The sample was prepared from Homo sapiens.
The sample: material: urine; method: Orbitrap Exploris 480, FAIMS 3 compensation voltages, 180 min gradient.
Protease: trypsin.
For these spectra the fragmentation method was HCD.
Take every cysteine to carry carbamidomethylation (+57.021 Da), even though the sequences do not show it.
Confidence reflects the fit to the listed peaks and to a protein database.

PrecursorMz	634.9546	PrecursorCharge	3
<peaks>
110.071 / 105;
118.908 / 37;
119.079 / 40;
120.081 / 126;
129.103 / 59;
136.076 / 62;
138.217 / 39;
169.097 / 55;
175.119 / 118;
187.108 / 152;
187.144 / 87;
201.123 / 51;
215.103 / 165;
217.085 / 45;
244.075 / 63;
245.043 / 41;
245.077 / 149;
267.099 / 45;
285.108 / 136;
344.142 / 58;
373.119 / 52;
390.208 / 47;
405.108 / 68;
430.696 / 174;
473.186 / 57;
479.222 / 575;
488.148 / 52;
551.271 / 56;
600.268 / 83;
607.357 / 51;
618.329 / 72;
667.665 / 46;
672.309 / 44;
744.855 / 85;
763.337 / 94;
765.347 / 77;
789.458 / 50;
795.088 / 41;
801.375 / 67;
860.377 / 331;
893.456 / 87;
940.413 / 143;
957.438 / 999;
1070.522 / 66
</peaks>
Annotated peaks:
  175.119 y_1 +R
  600.268 y_4 +CHQ
  763.337 y_5 +Y
  860.377 y_6 +P
  430.696 y_6++
  957.438 y_7 +P
  479.222 y_7++
  1070.522 y_8 +I
  215.103 b_2 +VD
  940.413 y_7-NH3
  187.108 a_2
  245.077 internal-DE
  405.108 internal-DEC
  473.186 internal-DIDE
  110.071 immonium H
  136.076 immonium Y
Peptide candidates:
- VDIDECTIPPYCHQR (0.99)
Precursor error: +1.0 ppm; Bonds covered: 7 of 14; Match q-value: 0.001; Protein: EGF-containing fibulin-like extracellular matrix protein 1 (EFEMP1, Q12805); Residues: 213-227; Protein's organism: Homo sapiens; Neutral mass: 1901.842 Da; Peptide ends: one end was not made by the enzyme